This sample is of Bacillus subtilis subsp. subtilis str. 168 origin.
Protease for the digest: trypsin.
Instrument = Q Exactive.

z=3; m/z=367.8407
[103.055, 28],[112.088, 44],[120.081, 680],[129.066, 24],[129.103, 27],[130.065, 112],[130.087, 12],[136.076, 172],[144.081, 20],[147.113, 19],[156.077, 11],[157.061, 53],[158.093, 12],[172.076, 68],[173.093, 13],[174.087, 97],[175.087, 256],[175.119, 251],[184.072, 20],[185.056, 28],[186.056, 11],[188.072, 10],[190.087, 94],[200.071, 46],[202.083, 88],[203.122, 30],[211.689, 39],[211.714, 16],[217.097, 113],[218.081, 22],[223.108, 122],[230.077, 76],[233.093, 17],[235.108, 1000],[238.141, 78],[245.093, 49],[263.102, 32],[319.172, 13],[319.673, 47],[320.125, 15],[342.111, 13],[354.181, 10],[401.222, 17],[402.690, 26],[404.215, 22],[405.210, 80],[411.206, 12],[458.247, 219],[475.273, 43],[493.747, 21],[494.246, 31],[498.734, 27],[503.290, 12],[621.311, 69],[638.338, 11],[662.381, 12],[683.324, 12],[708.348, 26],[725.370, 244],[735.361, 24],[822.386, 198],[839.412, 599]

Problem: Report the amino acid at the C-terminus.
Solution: Residue: arginine (R).

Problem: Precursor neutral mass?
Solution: Applying (m/z − 1.00728) × 3 yields 1100.500 Da.

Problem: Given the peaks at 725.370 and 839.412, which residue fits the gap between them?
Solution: Observed 114.042, residue mass 114.043, matched to asparagine (N).

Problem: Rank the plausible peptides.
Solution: DFNSYGSRR
Est. probability: 99%
Other possibilities: none

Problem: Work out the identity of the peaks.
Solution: {"112.088": "imm R-NH3", "120.081": "imm F", "136.076": "imm Y", "158.093": "y(1)-NH3", "174.087": "NS-CO internal", "175.119": "y(1)", "184.072": "NS-H2O internal", "202.083": "NS internal", "235.108": "a(2)", "238.141": "y(4)(2+)", "245.093": "b(2)-H2O", "263.102": "b(2)", "319.673": "y(5)(2+)", "354.181": "y(6)-H2O(2+)", "401.222": "y(3)-NH3", "411.206": "y(7)-H2O(2+)", "458.247": "y(4)-NH3", "475.273": "y(4)", "493.747": "y(8)(2+)", "621.311": "y(5)-NH3", "638.338": "y(5)", "708.348": "y(6)-NH3", "725.370": "y(6)", "822.386": "y(7)-NH3", "839.412": "y(7)"}